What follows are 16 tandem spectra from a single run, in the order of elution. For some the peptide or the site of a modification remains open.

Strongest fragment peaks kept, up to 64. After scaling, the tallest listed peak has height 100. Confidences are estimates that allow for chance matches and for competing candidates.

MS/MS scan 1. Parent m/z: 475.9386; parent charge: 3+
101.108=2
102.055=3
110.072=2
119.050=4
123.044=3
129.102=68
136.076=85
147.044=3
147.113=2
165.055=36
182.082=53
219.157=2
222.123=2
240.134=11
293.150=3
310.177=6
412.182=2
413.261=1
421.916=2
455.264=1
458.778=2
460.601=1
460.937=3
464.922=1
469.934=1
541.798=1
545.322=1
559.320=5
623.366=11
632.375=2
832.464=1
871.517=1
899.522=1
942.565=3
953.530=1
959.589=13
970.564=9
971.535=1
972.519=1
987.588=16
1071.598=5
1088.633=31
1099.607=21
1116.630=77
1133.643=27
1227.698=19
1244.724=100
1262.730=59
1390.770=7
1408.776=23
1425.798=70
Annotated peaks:
182.082,y1
310.177,y2
413.261,b3
458.778,b7²⁺
987.588,b8
1116.630,b9
1244.724,b10
293.150,y2-NH3
240.134,b2-NH3
899.522,b7-NH3
970.564,b8-NH3
1099.607,b9-NH3
1227.698,b10-NH3
101.108,a1
959.589,a8
1088.633,a9
469.934,precursor-H2O³⁺
1425.798,precursor
102.055,imm. E
136.076,imm. Y
First choice: KQRARYLAEKY (99%)

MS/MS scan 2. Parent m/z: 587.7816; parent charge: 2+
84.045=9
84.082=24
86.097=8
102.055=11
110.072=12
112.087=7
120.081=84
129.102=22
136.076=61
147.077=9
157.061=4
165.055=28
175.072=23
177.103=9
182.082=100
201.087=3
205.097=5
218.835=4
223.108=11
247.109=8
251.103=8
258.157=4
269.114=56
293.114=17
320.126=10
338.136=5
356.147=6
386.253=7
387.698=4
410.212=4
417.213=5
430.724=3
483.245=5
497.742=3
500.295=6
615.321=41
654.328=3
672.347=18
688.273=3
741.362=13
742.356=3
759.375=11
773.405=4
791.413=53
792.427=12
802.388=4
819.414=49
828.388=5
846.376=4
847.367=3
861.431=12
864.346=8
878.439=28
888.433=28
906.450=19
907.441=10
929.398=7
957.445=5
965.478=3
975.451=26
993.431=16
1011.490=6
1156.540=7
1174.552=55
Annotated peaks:
182.082,y1
269.114,y2
356.147,y3
258.157,b2
386.253,b3
500.295,b4
615.321,b5
672.347,b6
819.414,b7
410.212,b7²⁺
906.450,b8
251.103,y2-H2O
338.136,y3-H2O
654.328,b6-H2O
802.388,b7-NH3
888.433,b8-H2O
791.413,a7
1174.552,precursor
147.077,internal-SS-CO
157.061,internal-SS-H2O
175.072,internal-SS
177.103,internal-GF-CO
205.097,internal-GF
320.126,internal-DGF
84.082,imm. K-NH3
112.087,imm. R-NH3
120.081,imm. F
136.076,imm. Y
First choice: RTKNDGFSSY (99%)

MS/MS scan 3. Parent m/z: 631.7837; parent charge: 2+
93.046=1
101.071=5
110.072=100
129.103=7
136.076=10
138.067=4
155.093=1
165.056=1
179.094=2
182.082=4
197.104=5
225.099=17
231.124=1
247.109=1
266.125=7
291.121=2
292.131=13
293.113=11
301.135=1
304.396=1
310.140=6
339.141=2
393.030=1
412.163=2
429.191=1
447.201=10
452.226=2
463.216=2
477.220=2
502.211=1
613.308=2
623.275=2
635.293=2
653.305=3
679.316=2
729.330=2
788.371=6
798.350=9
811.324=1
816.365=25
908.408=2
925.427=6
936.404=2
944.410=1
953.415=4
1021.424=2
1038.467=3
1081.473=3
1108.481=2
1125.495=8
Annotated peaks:
182.082,y1
310.140,y2
447.201,y3
1038.467,y8
1125.495,y9
225.099,b2
339.141,b3
452.226,b4
653.305,b6
816.365,b7
953.415,b8
477.220,b8²⁺
1081.473,b9
292.131,y2-H2O
293.113,y2-NH3
429.191,y3-H2O
1021.424,y8-NH3
1108.481,y9-NH3
635.293,b6-H2O
798.350,b7-H2O
936.404,b8-NH3
197.104,a2
788.371,a7
925.427,a8
623.275,precursor-NH3²⁺
266.125,internal-HQ
101.071,imm. Q
110.072,imm. H
136.076,imm. Y
First choice: HSNLSNYHQY (99%)

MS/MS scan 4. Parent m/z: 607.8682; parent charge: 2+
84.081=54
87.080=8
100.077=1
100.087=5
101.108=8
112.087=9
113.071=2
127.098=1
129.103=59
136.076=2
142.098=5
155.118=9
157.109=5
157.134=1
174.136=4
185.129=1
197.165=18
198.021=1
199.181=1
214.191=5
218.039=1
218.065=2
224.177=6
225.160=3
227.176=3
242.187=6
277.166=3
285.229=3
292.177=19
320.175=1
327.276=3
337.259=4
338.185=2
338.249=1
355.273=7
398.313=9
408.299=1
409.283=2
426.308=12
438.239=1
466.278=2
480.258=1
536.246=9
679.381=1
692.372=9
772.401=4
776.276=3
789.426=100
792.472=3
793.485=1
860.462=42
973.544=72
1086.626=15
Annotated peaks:
466.278,y3
692.372,y5
789.426,y6
860.462,y7
973.544,y8
1086.626,y9
242.187,b2
355.273,b3
426.308,b4
772.401,y6-NH3
224.177,b2-H2O
225.160,b2-NH3
337.259,b3-H2O
408.299,b4-H2O
409.283,b4-NH3
101.108,a1
214.191,a2
327.276,a3
398.313,a4
157.134,internal-IA-CO
185.129,internal-IA
199.181,internal-II-CO
227.176,internal-II
480.258,internal-PPER
84.081,imm. K-NH3
112.087,imm. R-NH3
136.076,imm. Y
First choice: KIIAPPERKY (99%)

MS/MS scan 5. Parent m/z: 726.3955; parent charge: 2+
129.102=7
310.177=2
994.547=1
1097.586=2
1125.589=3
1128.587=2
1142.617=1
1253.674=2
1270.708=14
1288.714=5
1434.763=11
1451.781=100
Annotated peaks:
310.177,y2
1142.617,b10
1270.708,b11
994.547,b9-NH3
1125.589,b10-NH3
1253.674,b11-NH3
1451.781,precursor
First choice: RVNREIVSGMKY (60%)

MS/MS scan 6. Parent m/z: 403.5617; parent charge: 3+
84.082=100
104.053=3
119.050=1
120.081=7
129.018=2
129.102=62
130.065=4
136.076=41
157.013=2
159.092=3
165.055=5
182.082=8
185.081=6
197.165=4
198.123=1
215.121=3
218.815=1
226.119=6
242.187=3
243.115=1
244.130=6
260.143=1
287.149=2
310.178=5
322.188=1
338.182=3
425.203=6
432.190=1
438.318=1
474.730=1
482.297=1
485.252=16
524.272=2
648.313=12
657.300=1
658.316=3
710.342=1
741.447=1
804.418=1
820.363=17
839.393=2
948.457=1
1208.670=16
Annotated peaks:
182.082,y1
310.178,y2
425.203,y3
524.272,y4
710.342,y5
839.393,y6
242.187,b2
482.297,b4-NH3
1208.670,precursor
84.082,imm. K-NH3
136.076,imm. Y
159.092,imm. W
First choice: KIKEWVDKY (99%)
Probable co-eluting peptide: KMKGDYFRY, 3+, precursor 403.20. Ions: b2 260.143, y2 338.182, y3 485.252, y4 648.313, y6 820.363, y7 948.457

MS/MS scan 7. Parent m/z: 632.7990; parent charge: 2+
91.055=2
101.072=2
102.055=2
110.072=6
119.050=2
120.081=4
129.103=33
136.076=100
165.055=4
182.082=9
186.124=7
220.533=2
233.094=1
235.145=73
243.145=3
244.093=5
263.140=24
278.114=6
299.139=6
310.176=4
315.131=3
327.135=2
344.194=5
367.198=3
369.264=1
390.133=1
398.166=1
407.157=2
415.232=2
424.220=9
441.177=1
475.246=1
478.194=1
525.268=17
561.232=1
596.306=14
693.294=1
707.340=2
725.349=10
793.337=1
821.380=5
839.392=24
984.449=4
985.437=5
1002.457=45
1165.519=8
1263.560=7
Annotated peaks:
182.082,y1
310.176,y2
367.198,y3
424.220,y4
525.268,y5
596.306,y6
725.349,y7
839.392,y8
1002.457,y9
1165.519,y10
263.140,b2
707.340,y7-H2O
821.380,y8-H2O
984.449,y9-H2O
985.437,y9-NH3
235.145,a2
186.124,internal-GK
243.145,internal-GGK
244.093,internal-NE
278.114,internal-YN
299.139,internal-YY-CO
315.131,internal-NEA
327.135,internal-YY
344.194,internal-TGGK
407.157,internal-YNE
441.177,internal-YYN
478.194,internal-YNEA
102.055,imm. E
136.076,imm. Y
First choice: VYYNEATGGKY (99%)

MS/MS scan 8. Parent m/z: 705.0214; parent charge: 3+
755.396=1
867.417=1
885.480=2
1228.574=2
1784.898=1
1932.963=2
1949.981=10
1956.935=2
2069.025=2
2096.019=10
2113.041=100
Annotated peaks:
755.396,y5
1228.574,y9
1956.935,y16
885.480,b8
1784.898,b15
867.417,y6-NH3
2113.041,precursor
First choice: RLQSIGTENTEENRRFY (90%)

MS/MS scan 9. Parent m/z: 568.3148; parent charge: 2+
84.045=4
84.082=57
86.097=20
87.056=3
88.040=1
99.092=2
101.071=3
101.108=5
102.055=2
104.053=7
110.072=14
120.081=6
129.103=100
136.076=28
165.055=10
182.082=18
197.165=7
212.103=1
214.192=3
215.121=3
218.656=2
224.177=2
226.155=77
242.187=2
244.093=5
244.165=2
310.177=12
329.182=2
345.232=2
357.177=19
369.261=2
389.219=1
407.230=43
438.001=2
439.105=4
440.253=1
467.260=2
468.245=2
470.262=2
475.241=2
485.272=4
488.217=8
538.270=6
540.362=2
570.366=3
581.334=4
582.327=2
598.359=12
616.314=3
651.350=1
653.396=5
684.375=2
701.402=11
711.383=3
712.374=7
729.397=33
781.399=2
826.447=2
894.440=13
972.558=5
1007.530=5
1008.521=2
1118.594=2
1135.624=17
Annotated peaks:
182.082,y1
310.177,y2
407.230,y3
538.270,y4
651.350,y5
894.440,y7
1007.530,y8
242.187,b2
485.272,b4
598.359,b5
729.397,b6
826.447,b7
389.219,y3-H2O
224.177,b2-H2O
467.260,b4-H2O
468.245,b4-NH3
581.334,b5-NH3
711.383,b6-H2O
712.374,b6-NH3
101.108,a1
214.192,a2
701.402,a6
1135.624,precursor
357.177,internal-INE
470.262,internal-INEL
488.217,internal-NELM
84.045,imm. E-H2O
84.082,imm. K-NH3
86.097,imm. L/I
87.056,imm. N
102.055,imm. E
104.053,imm. M
136.076,imm. Y
First choice: KINELMPKY (99%)

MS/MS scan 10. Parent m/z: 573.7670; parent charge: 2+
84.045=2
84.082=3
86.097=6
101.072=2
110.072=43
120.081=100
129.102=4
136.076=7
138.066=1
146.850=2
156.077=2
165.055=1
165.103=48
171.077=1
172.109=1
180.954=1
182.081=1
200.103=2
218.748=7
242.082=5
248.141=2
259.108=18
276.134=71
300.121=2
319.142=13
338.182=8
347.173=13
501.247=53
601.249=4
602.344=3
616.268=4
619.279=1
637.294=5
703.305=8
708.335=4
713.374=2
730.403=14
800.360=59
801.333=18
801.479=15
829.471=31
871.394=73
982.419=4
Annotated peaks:
182.081,y1
338.182,y2
501.247,y3
616.268,y4
703.305,y5
800.360,y6
871.394,y7
276.134,b2
347.173,b3
982.419,y8-NH3
259.108,b2-NH3
248.141,a2
172.109,internal-QA-CO
200.103,internal-QA
300.121,internal-PSD
84.045,imm. Q-NH3
101.072,imm. Q
120.081,imm. F
136.076,imm. Y
First choice: FQAPSDYRY (99%)

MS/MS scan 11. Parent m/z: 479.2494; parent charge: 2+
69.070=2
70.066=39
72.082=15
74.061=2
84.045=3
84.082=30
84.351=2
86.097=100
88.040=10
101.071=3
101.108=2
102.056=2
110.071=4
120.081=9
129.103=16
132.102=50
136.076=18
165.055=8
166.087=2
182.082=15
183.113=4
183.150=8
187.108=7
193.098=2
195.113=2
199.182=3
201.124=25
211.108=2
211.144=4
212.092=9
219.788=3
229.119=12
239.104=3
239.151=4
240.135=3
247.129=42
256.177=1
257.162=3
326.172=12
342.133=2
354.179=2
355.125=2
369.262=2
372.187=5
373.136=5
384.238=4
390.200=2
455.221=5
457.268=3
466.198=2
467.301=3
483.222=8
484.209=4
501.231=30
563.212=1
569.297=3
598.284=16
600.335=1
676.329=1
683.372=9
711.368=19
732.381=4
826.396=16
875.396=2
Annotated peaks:
132.102,y1
247.129,y2
457.268,y4
257.162,b2
372.187,b3
501.231,b4
598.284,b5
711.368,b6
826.396,b7
229.119,y2-H2O
239.151,b2-H2O
240.135,b2-NH3
354.179,b3-H2O
483.222,b4-H2O
484.209,b4-NH3
101.108,a1
683.372,a6
183.150,internal-PI-CO
211.144,internal-PI
326.172,internal-PID
342.133,internal-DEP
355.125,internal-QDE-H2O
373.136,internal-QDE
70.066,imm. P
84.045,imm. E-H2O
84.082,imm. K-NH3
86.097,imm. L/I
88.040,imm. D
101.071,imm. Q
102.056,imm. E
First choice: KQDEPIDL (99%)

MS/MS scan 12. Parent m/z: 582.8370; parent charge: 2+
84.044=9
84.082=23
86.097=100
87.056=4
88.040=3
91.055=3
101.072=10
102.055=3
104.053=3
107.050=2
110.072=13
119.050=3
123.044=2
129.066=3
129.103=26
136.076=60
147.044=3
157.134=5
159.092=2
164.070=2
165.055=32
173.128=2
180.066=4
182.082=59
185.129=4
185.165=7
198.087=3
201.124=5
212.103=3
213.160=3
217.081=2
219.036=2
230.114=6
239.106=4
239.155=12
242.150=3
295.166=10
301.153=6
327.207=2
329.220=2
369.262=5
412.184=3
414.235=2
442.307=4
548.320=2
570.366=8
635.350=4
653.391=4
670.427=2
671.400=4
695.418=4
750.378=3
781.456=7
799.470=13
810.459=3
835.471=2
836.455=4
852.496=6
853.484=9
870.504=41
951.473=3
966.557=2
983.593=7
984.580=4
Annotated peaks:
182.082,y1
295.166,y2
836.455,y7
329.220,b3
442.307,b4
570.366,b5
799.470,b7
870.504,b8
983.593,b9
164.070,y1-H2O
327.207,b6-H2O²⁺
781.456,b7-H2O
852.496,b8-H2O
853.484,b8-NH3
966.557,b9-NH3
157.134,internal-AL-CO
173.128,internal-TV-CO
185.129,internal-AL
185.165,internal-VL-CO
201.124,internal-TV
212.103,internal-QT-H2O
213.160,internal-VL
230.114,internal-QT
242.150,internal-LQ
301.153,internal-TQA
414.235,internal-TQAL
84.044,imm. Q-NH3
84.082,imm. K-NH3
86.097,imm. L/I
101.072,imm. Q
136.076,imm. Y
First choice: KTVLQTQALY (99%)

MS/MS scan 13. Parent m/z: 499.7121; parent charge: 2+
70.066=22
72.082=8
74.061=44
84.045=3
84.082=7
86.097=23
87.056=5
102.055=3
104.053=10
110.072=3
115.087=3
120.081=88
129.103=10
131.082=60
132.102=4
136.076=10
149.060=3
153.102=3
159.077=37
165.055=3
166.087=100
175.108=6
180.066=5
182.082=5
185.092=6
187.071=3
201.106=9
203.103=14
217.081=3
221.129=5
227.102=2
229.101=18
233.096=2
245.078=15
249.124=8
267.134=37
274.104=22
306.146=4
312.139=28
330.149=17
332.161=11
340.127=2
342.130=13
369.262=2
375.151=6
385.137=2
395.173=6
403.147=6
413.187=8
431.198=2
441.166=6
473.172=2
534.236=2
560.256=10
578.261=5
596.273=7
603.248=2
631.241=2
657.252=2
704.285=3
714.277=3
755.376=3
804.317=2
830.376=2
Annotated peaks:
166.087,y1
267.134,y2
596.273,y5
159.077,b2
274.104,b3
403.147,b4
631.241,b6
249.124,y2-H2O
578.261,y5-H2O
385.137,b4-H2O
714.277,b7-H2O
131.082,a2
375.151,a4
603.248,a6
175.108,internal-TT-CO
185.092,internal-TT-H2O
187.071,internal-AD
201.106,internal-PM-CO
203.103,internal-TT
217.081,internal-DE-CO
227.102,internal-EP
229.101,internal-PM
233.096,internal-MT
245.078,internal-DE
312.139,internal-PMT-H2O
330.149,internal-PMT
342.130,internal-DEP
431.198,internal-PMTT
473.172,internal-DEPM
70.066,imm. P
74.061,imm. T
84.045,imm. E-H2O
102.055,imm. E
104.053,imm. M
120.081,imm. F
First choice: SADEPMTTF (99%)

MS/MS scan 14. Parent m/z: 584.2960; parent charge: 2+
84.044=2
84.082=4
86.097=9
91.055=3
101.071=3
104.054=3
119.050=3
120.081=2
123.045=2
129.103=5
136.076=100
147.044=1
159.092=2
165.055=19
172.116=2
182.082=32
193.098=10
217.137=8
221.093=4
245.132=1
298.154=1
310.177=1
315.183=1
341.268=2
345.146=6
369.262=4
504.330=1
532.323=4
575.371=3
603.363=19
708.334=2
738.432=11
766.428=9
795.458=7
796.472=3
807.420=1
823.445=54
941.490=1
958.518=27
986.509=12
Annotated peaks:
182.082,y1
345.146,y2
369.262,b3
532.323,b4
603.363,b5
766.428,b6
823.445,b7
986.509,b8
341.268,a3
504.330,a4
575.371,a5
738.432,a6
795.458,a7
958.518,a8
193.098,internal-YG-CO
221.093,internal-YG
86.097,imm. L/I
136.076,imm. Y
First choice: RVLYAYGYY (99%)

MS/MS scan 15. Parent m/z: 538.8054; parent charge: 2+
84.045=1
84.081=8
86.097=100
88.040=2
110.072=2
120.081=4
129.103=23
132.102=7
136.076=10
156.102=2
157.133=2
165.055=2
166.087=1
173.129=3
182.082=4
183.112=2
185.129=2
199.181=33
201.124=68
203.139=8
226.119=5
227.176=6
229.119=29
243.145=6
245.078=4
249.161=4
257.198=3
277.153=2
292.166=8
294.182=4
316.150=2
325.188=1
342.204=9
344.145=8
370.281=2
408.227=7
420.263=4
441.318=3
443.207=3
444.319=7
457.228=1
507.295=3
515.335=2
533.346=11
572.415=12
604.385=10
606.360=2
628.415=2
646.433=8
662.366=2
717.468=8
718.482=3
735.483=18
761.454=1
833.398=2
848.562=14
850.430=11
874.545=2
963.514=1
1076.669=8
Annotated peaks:
166.087,y1
294.182,y2
408.227,y3
507.295,y4
606.360,y5
850.430,y7
963.514,y8
227.176,b2
342.204,b3
277.153,y2-NH3
833.398,y7-NH3
199.181,a2
344.145,internal-DEV
457.228,internal-IDEV
84.045,imm. E-H2O
84.081,imm. K-NH3
86.097,imm. L/I
88.040,imm. D
120.081,imm. F
First choice: IIDEVVNKF (99%)

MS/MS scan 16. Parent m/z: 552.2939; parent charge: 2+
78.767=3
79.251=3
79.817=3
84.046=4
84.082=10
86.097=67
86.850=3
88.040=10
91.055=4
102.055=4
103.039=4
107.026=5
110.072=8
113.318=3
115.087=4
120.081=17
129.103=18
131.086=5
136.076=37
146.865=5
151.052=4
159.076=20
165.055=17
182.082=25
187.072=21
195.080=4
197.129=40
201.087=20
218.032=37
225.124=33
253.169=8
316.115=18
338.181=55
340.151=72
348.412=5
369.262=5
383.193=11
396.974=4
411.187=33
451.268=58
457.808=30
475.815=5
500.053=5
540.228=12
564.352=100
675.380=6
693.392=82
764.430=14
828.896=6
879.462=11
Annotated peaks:
182.082,y1
338.181,y2
451.268,y3
564.352,y4
693.392,y5
764.430,y6
879.462,y7
225.124,b2
340.151,b3
411.187,b4
540.228,b5
675.380,y5-H2O
197.129,a2
383.193,a4
159.076,internal-DA-CO
187.072,internal-DA
201.087,internal-AE
316.115,internal-DAE
86.097,imm. L/I
88.040,imm. D
102.055,imm. E
136.076,imm. Y
First choice: (-17.03)-QLDAELLRY (99%)

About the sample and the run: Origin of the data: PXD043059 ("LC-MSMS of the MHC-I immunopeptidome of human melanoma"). Sample organism: Homo sapiens. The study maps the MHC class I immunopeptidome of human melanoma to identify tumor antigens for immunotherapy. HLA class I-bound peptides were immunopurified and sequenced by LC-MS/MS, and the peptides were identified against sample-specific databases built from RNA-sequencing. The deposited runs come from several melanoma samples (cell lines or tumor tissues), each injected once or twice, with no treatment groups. Sample preparation did not include digestion with a protease. The measurements were made on orbitrap.